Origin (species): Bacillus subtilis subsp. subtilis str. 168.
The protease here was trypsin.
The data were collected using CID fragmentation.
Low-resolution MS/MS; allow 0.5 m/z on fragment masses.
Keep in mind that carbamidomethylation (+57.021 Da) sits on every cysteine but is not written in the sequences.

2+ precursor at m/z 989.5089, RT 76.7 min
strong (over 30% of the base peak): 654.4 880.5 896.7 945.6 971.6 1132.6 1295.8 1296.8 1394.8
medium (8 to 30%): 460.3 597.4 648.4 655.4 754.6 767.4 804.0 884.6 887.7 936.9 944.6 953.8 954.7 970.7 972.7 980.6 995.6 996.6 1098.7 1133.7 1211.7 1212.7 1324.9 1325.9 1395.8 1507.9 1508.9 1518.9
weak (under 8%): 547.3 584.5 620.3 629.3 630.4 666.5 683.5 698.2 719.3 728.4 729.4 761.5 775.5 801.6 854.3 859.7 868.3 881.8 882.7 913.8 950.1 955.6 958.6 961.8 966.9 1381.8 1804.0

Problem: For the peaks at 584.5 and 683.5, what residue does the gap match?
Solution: The gap is 99.0, which matches valine (V), residue mass 99.1.

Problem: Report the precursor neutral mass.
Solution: The expression (m/z − 1.00728) × 2 evaluates to 1977.003 Da.

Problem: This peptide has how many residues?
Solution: Its length is 18 residues.

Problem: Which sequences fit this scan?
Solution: ADGQVLVYHDIIGHGVER (prob. 99%)

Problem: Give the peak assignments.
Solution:
m/z 1295.8: y11
m/z 896.7: y16++
m/z 1132.6: y10
m/z 880.5: y8
m/z 654.4: y6
m/z 1394.8: y12
m/z 1296.8: y11 iso1
m/z 1133.7: y10 iso1
m/z 1324.9: b12
m/z 767.4: y7
m/z 1507.9: y13
m/z 1098.7: b10
m/z 887.7: y16-H2O++
m/z 1395.8: y12 iso1
m/z 995.6: y9
m/z 597.4: y5
m/z 754.6: y13++
m/z 1211.7: b11
m/z 804.0: y14++
m/z 1508.9: y13 iso1
m/z 460.3: y4
m/z 648.4: y11++
m/z 996.6: y9 iso1
m/z 1518.9: b14
m/z 980.6: precursor-H2O++
m/z 1212.7: b11 iso1
m/z 655.4: y6 iso1
m/z 1325.9: b12 iso1
m/z 1804.0: b17
m/z 584.5: b6
m/z 683.5: b7
m/z 698.2: y12++
m/z 1381.8: b13
m/z 666.5: b7-NH3
m/z 868.3: y15++

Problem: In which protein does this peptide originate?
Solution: 3-methyl-2-oxobutanoate hydroxymethyltransferase (panB, P52996), residues 208 to 225.

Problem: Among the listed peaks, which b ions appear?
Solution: b6, b7, b10, b11, b12, b13, b14 and b17.